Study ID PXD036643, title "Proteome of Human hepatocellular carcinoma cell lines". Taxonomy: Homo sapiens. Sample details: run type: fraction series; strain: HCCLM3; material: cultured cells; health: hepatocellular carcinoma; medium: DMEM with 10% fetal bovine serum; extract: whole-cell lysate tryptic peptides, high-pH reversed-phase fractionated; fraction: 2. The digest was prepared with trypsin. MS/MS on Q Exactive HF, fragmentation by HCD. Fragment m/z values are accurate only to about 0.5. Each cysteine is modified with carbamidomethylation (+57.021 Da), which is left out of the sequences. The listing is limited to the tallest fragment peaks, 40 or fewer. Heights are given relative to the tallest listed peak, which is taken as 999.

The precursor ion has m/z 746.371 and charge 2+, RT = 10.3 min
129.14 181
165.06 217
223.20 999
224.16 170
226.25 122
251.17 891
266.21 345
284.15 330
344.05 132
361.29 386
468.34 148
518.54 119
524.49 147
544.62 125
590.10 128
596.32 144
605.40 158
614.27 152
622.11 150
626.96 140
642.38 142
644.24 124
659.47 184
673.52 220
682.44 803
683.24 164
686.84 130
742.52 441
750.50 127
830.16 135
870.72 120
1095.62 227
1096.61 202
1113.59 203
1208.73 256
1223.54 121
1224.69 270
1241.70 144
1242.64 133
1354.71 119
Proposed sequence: HLQENKPTMEHK (0.99)
Chemical formula: C63H102N20O20S; Calculated monoisotopic mass: 1490.7300 Da; Backbone bonds with an ion: 7 of 11; Protein match: Kinesin-like protein KIF18A (KIF18A, Q8NI77); Taxon: Homo sapiens; Order not fixed by the main ion series: E4-N5, P7-E10
Fragment assignments:
129.14 181 y1-H2O
165.06 217 unknown
223.20 999 a2
224.16 170 unknown
226.25 122 unknown
251.17 891 b2
266.21 345 y2-H2O
284.15 330 y2
344.05 132 unknown
361.29 386 b3-H2O
468.34 148 unknown
518.54 119 unknown
524.49 147 unknown
544.62 125 unknown
590.10 128 unknown
596.32 144 unknown
605.40 158 b5-NH3
614.27 152 unknown
622.11 150 unknown
626.96 140 unknown
642.38 142 unknown
644.24 124 unknown
659.47 184 unknown
673.52 220 b11++
682.44 803 unknown
683.24 164 unknown
686.84 130 unknown
742.52 441 y6
750.50 127 b6
830.16 135 unknown
870.72 120 y7
1095.62 227 y9-H2O
1096.61 202 unknown
1113.59 203 y9
1208.73 256 b10
1223.54 121 y10-H2O
1224.69 270 y10-NH3
1241.70 144 y10
1242.64 133 y10 13C
1354.71 119 y11